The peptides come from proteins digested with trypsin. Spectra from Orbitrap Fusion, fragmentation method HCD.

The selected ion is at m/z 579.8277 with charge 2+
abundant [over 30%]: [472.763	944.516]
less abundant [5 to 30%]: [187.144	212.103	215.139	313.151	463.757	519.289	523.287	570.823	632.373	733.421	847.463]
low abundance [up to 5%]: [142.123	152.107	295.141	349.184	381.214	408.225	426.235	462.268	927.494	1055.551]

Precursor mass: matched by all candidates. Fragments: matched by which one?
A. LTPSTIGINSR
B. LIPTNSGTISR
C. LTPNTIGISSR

C
Matched b and y ions: 5 for A, 1 for B and 11 for C.

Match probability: 0.99
Peak annotations: a2 187.14 | int. PN 212.10 | b2 215.14 | int. TPN-H2O 295.14 | int. TPN 313.15 | y3 349.18 | b4-H2O 408.23 | b4 426.24 | y4 462.27 | y9-H2O²⁺ 463.76 | y9²⁺ 472.76 | y5 519.29 | y10²⁺ 523.29 | precursor-H2O²⁺ 570.82 | y6 632.37 | y7 733.42 | y8 847.46 | y9-NH3 927.49 | y9 944.52